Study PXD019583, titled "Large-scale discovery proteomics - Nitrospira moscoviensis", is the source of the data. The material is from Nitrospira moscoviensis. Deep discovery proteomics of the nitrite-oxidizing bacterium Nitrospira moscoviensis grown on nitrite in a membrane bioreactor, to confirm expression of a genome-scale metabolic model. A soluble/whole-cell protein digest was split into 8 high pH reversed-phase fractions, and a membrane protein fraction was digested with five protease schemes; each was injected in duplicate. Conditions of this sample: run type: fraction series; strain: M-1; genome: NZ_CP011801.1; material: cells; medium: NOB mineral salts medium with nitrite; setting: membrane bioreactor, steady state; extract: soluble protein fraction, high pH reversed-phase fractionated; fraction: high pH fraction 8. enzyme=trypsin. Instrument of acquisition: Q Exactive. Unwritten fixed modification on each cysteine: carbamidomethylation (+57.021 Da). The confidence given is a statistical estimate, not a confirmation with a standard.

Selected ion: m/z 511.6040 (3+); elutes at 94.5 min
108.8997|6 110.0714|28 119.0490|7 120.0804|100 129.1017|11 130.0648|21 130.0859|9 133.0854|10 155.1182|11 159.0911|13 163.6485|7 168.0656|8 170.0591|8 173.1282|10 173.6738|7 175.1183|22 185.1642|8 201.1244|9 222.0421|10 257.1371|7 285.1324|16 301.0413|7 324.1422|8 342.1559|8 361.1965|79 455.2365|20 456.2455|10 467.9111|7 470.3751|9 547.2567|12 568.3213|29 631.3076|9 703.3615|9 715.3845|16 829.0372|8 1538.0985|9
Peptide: HFGLIFASLADWR (99%)
Molecular formula: C74H105N19O17
Theoretical neutral mass: 1531.7936 Da
Mass error: -2.2 ppm
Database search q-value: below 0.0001
From protein: Putative Glyoxalase (NITMOv2_4632, A0A0K2GJ78)
Position in protein: 65-77
Neutral mass: 1531.790 Da
Residues the ladder does not order: H1-F2, A7-L9, A10-D11
Fragment annotation:
imm. H 110.0714
imm. F 120.0804
imm. W 159.0911
y1 175.1183
a2 257.1371
b2 285.1324
b3-H2O 324.1422
b3 342.1559
y2 361.1965
b4 455.2365
y4 547.2567
b5 568.3213
b6 715.3845